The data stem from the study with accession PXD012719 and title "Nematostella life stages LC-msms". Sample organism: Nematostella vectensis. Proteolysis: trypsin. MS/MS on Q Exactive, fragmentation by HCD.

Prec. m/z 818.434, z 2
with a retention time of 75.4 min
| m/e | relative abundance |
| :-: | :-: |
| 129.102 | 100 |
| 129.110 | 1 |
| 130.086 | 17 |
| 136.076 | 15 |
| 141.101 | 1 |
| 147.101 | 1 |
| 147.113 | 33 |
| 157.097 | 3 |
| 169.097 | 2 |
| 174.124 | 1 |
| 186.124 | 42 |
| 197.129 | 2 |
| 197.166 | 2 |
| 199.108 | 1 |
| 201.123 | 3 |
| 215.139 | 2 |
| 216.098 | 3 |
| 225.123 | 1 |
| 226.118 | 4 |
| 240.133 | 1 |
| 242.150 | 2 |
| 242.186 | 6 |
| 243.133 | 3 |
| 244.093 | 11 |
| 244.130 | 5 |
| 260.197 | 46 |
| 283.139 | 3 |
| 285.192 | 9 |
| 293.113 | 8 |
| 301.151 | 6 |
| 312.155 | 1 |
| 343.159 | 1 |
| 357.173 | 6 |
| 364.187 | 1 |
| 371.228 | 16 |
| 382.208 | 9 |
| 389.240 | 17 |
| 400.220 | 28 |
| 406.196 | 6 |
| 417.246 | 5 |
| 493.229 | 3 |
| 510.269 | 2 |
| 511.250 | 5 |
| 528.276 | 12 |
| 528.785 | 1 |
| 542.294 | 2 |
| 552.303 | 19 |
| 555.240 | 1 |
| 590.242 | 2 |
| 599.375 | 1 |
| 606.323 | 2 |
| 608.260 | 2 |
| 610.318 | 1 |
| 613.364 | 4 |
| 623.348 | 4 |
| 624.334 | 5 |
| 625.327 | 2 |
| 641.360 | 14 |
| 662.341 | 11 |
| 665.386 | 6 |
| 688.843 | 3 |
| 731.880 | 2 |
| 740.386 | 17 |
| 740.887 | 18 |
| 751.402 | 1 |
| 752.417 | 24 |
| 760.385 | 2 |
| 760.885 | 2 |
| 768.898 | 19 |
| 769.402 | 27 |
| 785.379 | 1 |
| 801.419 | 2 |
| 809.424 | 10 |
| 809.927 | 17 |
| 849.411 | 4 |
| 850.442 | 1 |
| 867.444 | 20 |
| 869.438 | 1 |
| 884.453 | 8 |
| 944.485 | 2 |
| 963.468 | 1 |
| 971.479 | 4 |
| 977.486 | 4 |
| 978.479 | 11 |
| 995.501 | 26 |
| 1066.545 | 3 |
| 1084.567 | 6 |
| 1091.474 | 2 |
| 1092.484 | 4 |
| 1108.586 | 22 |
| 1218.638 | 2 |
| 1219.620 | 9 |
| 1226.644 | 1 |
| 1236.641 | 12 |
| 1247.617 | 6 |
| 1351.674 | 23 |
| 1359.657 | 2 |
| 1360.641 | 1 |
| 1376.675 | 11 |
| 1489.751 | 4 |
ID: (carb)-LKNIADEKYEELK - 65%; else (carb)-LKNIADEKEYELK - 25%
Observed mass: 1634.853 Da
Annotated peaks, taking the likeliest candidate: a1 (129.102), y2 (260.197), y1 (147.113), y11 (1351.674), y12++ isotope (740.887), y1-NH3 (130.086), parent-NH3++ (809.927), y12++ (740.386), y3 (389.240), y3-H2O (371.228), Y immonium (136.076), b11 (1376.675), b2 (285.192), b3-NH3 (382.208), y10-H2O (1219.620), int YE (293.113), y2-H2O (242.186), b10 (1247.617), b12 (1489.751), int EL (243.133), b1 (157.097), b11++ (688.843), int EL-CO (215.139), y12-NH3++ (731.880), int EL-H2O (225.123), y10-H2O++ (610.318)